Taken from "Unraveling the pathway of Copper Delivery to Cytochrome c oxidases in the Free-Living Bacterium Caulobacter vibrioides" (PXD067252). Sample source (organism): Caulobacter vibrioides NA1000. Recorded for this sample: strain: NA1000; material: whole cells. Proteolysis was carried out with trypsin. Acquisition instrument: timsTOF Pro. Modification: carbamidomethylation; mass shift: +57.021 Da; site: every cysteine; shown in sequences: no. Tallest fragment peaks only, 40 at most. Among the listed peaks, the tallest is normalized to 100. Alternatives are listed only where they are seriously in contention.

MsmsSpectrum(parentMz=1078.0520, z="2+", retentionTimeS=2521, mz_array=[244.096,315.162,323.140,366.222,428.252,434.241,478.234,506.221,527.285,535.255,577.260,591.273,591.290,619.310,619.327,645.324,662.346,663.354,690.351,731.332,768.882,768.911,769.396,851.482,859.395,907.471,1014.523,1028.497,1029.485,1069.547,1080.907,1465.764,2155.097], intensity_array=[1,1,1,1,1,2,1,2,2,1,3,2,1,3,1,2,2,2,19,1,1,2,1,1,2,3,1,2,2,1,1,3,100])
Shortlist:
1. GEGVYLAPGAVLAVGATMEHGR, probable
Chemical formula: C94H151N27O29S
Mass error: +0.1 ppm
Backbone bonds with an ion: 6 of 21
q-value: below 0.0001
Protein: DadA-related amino acid oxidase (CCNA_02414, A0A0H3C908)
Observed mass: 2154.089 Da
Stretches of unproven order: G1-G3, V4-Y5, P8-V11, A13-R22
Explained peaks: 2155.097 -> prec | 690.351 -> b7 | 1465.764 -> y15 | 619.310 -> b6 | 768.911 -> y16++ | 506.221 -> b5 | 1028.497 -> y10 | 1069.547 -> prec-NH3++ | 1014.523 -> b11 | 244.096 -> b3 | 478.234 -> a5 | 769.396 -> b8-H2O